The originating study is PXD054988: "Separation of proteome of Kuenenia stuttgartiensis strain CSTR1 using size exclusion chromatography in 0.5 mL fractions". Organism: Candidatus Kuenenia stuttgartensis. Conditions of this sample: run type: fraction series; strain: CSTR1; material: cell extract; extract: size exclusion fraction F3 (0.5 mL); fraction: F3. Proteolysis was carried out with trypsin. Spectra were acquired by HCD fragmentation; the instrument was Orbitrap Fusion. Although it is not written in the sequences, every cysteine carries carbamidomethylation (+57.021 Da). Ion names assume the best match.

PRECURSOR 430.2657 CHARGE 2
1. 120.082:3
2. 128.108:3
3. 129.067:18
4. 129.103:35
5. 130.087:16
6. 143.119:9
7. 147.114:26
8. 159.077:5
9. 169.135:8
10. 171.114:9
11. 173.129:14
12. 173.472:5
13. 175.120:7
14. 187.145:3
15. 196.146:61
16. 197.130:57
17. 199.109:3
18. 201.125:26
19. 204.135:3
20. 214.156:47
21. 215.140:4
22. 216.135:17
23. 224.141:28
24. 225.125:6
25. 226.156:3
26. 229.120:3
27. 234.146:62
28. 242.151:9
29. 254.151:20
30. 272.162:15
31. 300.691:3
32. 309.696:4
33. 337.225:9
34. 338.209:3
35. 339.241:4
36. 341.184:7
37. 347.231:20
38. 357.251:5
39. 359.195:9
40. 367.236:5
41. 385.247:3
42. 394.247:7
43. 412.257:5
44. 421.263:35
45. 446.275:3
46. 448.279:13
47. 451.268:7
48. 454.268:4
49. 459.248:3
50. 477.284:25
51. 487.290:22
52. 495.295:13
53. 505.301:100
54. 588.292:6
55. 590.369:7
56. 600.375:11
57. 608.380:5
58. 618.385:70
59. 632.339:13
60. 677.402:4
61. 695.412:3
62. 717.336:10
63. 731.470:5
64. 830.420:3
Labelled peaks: 129.103: y1-H2O+, 130.087: y1-NH3+, 143.119: internal-IG-CO, 147.114: y1+, 159.077: internal-GT, 171.114: internal-IG, 173.129: internal-LS-CO, 187.145: internal-TL-CO, 197.130: internal-TL-H2O, 201.125: internal-LS, 214.156: a2+, 215.140: internal-TL, 216.135: y2-H2O+, 224.141: b2-H2O+, 225.125: b2-NH3+, 234.146: y2+, 242.151: b2+, 254.151: internal-IGT-H2O, 272.162: internal-IGT, 300.691: y6-H2O++, 309.696: y6++, 337.225: b3-H2O+, 338.209: b3-NH3+, 347.231: y3+, 359.195: internal-GTLS, 385.247: internal-IIGT, 394.247: b4-H2O+, 412.257: b4+, 421.263: p-H2O++, 448.279: y4+, 487.290: y5-H2O+, 495.295: b5-H2O+, 505.301: y5+, 600.375: y6-H2O+, 608.380: b6-H2O+, 618.385: y6+, 695.412: b7-H2O+, 731.470: y7+
Possible sequences:
  QIIGTLSK - very high
Molecular formula: C38H70N10O12
Monoisotopic mass: 858.5175 Da
Mass error: -0.7 ppm
Bond coverage: 7 of 7
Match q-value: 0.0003
Species: Kuenenia stuttgartiensis
Precursor neutral mass: 858.517 Da
Order taken from the database: none